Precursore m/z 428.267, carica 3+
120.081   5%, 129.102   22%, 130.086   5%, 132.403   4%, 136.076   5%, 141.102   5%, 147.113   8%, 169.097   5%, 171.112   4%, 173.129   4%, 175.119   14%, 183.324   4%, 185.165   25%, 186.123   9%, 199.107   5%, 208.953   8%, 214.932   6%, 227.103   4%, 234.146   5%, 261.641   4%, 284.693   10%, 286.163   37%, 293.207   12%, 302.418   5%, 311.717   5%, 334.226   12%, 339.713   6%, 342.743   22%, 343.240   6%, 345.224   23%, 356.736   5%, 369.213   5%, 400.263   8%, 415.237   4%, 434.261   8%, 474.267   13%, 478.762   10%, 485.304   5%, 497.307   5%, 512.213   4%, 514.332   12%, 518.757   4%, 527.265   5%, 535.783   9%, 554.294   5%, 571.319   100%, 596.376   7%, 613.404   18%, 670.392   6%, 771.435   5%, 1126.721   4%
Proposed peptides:
1. K(cam)SLKVVPEGIR [outside chance]
2. KSLK(cam)VVPEGIR [outside chance]
3. (cam)-KSLKVVPEGIR [outside chance]
Observed mass: 1281.779 Da
Peak labels (top candidate): 171.11 (int GI) | 175.12 (y1) | 199.11 (int PE-CO) | 227.10 (int PE) | 286.16 (y5^2+) | 345.22 (y3) | 356.74 (b6^2+) | 369.21 (b3-NH3) | 474.27 (y4) | 497.31 (b4-NH3) | 514.33 (b4) | 554.29 (y5-NH3) | 571.32 (y5) | 596.38 (b5-NH3) | 613.40 (b5) | 670.39 (y6)

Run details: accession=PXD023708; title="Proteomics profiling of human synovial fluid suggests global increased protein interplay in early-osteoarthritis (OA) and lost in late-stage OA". The sample material stems from Homo sapiens. Conditions of this sample: material: synovial fluid; clinical group: knee osteoarthritis. The sample was digested using trypsin. How were the spectra acquired? On Q Exactive HF-X, using HCD.